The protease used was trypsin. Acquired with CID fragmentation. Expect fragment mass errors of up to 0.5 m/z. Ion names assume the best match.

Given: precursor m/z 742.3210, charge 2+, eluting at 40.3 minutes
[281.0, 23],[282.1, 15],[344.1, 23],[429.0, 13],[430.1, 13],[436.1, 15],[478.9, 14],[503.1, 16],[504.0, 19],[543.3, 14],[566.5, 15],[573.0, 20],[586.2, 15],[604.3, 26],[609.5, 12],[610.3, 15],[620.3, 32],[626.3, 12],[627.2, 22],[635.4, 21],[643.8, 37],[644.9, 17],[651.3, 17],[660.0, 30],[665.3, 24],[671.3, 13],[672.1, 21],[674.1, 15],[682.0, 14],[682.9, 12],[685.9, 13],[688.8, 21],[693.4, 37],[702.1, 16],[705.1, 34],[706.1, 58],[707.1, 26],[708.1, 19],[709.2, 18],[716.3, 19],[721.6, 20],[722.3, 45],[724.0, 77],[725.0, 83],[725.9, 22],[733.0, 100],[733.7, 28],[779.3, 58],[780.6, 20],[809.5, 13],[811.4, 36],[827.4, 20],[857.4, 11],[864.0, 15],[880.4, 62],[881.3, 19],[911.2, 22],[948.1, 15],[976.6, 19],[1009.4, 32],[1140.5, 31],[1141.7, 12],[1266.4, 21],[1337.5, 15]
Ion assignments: 436.1 [y4], 665.3 [y7], 722.3 [y8], 779.3 [y9], 880.4 [y10], 1009.4 [y11], 1140.5 [y12], 620.3 [y13 2+], 344.1 [b3], 604.3 [b5], 705.1 [b6], 1266.4 [b13], 1337.5 [b14], 586.2 [b5-H2O], 733.0 [p-H2O 2+], 881.3 [y10 isotope], 1141.7 [y12 isotope]
Best match: DEVMETGGGGDFAAK (secure)
Modifications: none | Formula: C61H94N16O25S | Monoisotopic mass: 1482.6297 Da | Error: -1.5 ppm | Matched intensity: 35% | Cleavages seen: 10 of 14